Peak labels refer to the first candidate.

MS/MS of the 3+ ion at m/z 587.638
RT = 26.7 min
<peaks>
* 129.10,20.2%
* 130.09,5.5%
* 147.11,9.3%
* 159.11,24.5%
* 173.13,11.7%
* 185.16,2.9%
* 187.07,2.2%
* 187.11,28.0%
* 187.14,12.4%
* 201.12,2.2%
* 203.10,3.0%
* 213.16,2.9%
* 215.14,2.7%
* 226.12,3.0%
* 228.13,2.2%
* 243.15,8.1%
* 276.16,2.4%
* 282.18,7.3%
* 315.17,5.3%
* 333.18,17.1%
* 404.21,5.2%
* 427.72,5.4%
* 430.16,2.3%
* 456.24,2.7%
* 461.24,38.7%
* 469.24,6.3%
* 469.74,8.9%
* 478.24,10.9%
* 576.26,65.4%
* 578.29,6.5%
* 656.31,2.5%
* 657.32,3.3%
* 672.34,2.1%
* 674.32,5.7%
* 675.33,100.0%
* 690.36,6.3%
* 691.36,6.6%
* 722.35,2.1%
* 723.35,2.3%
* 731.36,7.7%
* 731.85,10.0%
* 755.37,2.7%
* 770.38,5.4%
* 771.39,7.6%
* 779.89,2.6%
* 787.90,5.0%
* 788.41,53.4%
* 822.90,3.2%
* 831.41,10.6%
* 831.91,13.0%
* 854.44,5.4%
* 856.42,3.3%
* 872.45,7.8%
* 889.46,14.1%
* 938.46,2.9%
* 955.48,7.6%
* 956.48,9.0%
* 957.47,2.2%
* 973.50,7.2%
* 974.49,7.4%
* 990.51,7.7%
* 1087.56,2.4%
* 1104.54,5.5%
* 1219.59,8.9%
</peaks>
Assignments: 147.11 = y1 +K, 276.16 = y2 +E, 333.18 = y3 +G, 404.21 = y4 +A, 461.24 = y5 +G, 576.26 = y6 +D, 675.33 = y7 +V, 788.41 = y8 +I, 889.46 = y9 +T, 990.51 = y10 +T, 1104.54 = y11 +N, 1219.59 = y12 +D, 731.36 = y14(2+) +NK, 787.90 = y15(2+) +I, 831.41 = y16(2+) +S, 187.11 = b2 +VS, 771.39 = b7, 872.45 = b8 +T, 973.50 = b9 +T, 129.10 = y1-H2O, 130.09 = y1-NH3, 315.17 = y3-H2O, 657.32 = y7-H2O, 722.35 = y14-H2O(2+), 822.90 = y16-NH3(2+), 282.18 = b3-H2O, 854.44 = b8-H2O, 427.72 = b8-H2O(2+), 955.48 = b9-H2O, 478.24 = b9-H2O(2+), 159.11 = a2, 173.13 = int(SI-CO), 185.16 = int(IV-CO), 187.07 = int(GE), 187.14 = int(TI-CO), 201.12 = int(SI), 203.10 = int(TT), 213.16 = int(IV), 215.14 = int(TI), 228.13 = int(IN), 243.15 = int(NK), 831.91 = y16(2+) M+1, 956.48 = b9-H2O M+1
Best hit: VSINKDNTTIVDGAGEK, very high
Modifications: none
Molecular formula: C73H125N21O29
Monoisotopic mass: 1759.8952 Da
Matched intensity: 86%
Backbone bonds with an ion: 15 of 16
Source protein: Chaperonin GroEL (groEL1, A1B877)
Order not shown by the fragments: N4-K5

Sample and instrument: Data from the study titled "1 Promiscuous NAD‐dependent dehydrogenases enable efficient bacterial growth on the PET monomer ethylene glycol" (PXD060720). The sample material stems from Paracoccus denitrificans SD1. Conditions of this sample: material: cells. The digestion used trypsin. The peptide ions were fragmented by HCD; the mass spectrometer was Orbitrap Exploris 480.